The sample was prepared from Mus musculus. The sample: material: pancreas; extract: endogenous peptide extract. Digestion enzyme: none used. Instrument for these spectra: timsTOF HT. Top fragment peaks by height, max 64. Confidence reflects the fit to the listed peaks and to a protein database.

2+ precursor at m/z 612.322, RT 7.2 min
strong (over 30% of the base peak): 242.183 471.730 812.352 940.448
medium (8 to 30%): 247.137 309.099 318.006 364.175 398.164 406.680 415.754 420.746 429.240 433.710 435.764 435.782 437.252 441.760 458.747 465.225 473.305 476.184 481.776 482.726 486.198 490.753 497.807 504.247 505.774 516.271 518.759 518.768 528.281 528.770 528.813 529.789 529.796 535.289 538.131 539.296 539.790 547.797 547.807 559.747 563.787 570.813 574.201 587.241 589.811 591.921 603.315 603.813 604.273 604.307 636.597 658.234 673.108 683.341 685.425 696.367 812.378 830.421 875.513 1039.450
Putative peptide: GIIKPGATHSNE
Assignment confidence: high, 99%
Modified residues: none; Monoisotopic mass: 1222.6306 Da; Protein match: Inactive pancreatic lipase-related protein 1 (Pnliprp1, Q5BKQ4); Measured neutral mass: 1222.629 Da; Stretches of unproven order: G1-I3, P5-A7, N11-E12
Identified fragments: y8-NH3(2+) at 398.164; y8(2+) at 406.680; b10(2+) at 481.776; y4 at 486.198; y10-NH3(2+) at 518.759; b11-H2O(2+) at 529.789; y5 at 587.241; p-H2O(2+) at 603.315; p-NH3(2+) at 603.813; y8 at 812.352; b9 at 875.513; y9 at 940.448